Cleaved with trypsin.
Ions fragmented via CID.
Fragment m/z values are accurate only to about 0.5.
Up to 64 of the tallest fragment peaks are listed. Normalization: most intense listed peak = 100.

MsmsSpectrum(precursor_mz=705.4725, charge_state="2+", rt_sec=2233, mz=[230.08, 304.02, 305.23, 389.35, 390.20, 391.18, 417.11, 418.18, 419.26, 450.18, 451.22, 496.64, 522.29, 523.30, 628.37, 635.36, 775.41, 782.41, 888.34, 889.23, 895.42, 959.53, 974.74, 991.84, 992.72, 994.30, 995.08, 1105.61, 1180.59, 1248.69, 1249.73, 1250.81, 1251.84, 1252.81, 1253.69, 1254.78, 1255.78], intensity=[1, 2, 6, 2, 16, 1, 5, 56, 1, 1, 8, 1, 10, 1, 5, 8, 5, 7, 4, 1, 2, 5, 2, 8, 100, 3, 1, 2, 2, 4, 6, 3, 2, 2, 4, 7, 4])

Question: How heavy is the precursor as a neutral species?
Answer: First m/z − 1.00728, then × 2: 1408.930 Da.

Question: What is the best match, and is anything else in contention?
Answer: [iTRAQ8plex]-IPLFIAK[iTRAQ8plex], almost certain, 99%

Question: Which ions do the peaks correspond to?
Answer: a1 390.20 | b1 418.18 | b1 M+1 419.26 | y1 451.22 | y2 522.29 | y2 M+1 523.30 | b3 628.37 | y3 635.36 | b4 775.41 | y4 782.41 | b6 959.53 | y6 992.72

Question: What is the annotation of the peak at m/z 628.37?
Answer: m/z: 628.37 | Ion: b3 | Description: the first 3 residues (IPL), charge 1+

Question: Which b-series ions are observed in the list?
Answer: b1, b3, b4 and b6.